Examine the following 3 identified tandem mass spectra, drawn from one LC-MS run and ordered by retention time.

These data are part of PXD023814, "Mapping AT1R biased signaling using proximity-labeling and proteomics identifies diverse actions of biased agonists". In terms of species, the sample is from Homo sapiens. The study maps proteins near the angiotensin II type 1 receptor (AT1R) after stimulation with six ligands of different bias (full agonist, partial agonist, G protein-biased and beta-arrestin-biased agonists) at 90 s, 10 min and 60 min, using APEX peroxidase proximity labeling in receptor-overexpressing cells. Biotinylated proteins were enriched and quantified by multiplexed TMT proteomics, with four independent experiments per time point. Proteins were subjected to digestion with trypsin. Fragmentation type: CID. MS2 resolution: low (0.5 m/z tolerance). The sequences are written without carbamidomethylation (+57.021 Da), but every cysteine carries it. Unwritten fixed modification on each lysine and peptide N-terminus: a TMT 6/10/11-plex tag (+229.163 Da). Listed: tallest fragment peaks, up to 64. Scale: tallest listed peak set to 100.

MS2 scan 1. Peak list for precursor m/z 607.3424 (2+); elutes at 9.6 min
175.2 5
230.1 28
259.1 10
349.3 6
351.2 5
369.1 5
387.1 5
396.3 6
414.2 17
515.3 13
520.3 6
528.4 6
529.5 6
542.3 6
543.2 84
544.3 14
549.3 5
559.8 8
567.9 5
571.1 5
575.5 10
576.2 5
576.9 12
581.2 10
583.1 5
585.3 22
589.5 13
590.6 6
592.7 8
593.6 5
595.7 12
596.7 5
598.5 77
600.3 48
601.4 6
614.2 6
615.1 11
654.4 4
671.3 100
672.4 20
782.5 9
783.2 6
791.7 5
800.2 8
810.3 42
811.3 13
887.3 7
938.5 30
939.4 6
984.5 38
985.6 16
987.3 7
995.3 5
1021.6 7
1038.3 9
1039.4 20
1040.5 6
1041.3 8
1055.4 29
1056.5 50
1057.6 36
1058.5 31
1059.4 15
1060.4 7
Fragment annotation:
mz,ion
175.2,y1 +R
614.2,y5
671.3,y6 +G
887.3,y8 +SE
414.2,b2 +PS
543.2,b3 +E
600.3,b4 +G
810.3,b6 +PL
938.5,b7 +Q
1039.4,b8 +T
387.1,y3-NH3
654.4,y6-NH3
396.3,b2-H2O
1021.6,b8-H2O
515.3,a3
259.1,y2-NH3 or y4^2
782.5,a6 or y7-H2O
598.5,prec-H2O^2
544.3,b3+i
601.4,b4+i
672.4,y6+i
811.3,b6+i
939.4,b7+i
1040.5,b8+i
Sequence: PSEGPLQTR
Estimated probability: 0.99
Runners-up: none found
Chemical formula: C49[13C]4H89N14[15N]O17; Mass error: +3.1 ppm; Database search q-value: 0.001; Protein match: Clathrin heavy chain 1 (CLTC, Q00610); Species: Homo sapiens; Residues whose order the peaks leave open: P5-L6

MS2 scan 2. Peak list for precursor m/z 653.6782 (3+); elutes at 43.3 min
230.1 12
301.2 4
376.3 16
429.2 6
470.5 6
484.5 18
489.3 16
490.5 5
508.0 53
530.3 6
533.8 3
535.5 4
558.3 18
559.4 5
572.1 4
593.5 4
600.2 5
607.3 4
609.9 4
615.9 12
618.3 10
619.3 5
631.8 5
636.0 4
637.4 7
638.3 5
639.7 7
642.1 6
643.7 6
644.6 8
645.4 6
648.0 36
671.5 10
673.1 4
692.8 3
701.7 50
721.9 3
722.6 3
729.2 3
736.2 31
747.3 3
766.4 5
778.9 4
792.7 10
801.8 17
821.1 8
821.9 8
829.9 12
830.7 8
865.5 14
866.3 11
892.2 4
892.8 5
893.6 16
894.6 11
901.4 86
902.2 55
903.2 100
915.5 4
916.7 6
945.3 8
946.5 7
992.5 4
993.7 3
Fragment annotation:
mz,ion
376.3,y1 +K
489.3,y2 +L
618.3,y3 +E
893.6,y5 +FQ
615.9,y8^2 +SE(+21.98)V
644.6,y9^2 +G
673.1,y10^2 +G
701.7,y11^2 +G
829.9,y13^2 +QE
301.2,b1 +A
429.2,b2 +Q
558.3,b3 +E
484.5,b8^2
533.8,b9^2 +V
671.5,b11^2 +FQ
736.2,b12^2 +E
792.7,b13^2 +L
821.1,y13-H2O^2
530.3,a3
648.0,prec-H2O^3
490.5,y2+i
559.4,b3+i
894.6,y5+i
Sequence: AQEGGGSEVFQELK with a sodium ion in place of a proton (+21.982 Da); the site is not settled
Estimated probability: 0.90
Runners-up: none found
Protein match: Protein FAM98A (FAM98A, Q8NCA5); Species: Homo sapiens

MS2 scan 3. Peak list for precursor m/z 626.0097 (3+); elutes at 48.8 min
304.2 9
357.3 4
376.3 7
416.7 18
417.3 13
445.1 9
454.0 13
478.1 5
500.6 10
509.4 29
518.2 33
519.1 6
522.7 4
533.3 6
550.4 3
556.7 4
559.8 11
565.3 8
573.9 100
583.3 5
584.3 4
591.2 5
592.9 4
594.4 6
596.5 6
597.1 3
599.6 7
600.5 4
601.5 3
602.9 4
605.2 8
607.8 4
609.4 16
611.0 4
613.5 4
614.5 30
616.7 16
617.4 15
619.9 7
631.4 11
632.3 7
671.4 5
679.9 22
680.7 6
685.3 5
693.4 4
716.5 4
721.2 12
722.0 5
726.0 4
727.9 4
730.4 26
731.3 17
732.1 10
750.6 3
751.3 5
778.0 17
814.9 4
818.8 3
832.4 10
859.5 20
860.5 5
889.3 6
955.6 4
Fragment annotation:
mz,ion
304.2,y2 +ER
417.3,y3 +L
518.2,y4 +T
631.4,y5 +I
730.4,y6 +V
859.5,y7 +E
522.7,y9^2 +GQ
685.3,b4
832.4,b5 +M(+15.99)
416.7,b5^2
509.4,b7^2 +GQ
573.9,b8^2 +E
679.9,b10^2 +VI
614.5,b9-H2O^2
778.0,b12-H2O^2
519.1,y4+i
860.5,y7+i
Sequence: IIDNM(+15.99)GQEVITLER
Estimated probability: 0.99
Runners-up: none found
Chemical formula: C77[13C]4H139N20[15N]O27S; Mass error: +5.2 ppm; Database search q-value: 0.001; Protein match: Phospholipid scramblase 1 (PLSCR1, O15162); Species: Homo sapiens; Residues whose order the peaks leave open: I1-N4, G6-Q7, E13-R14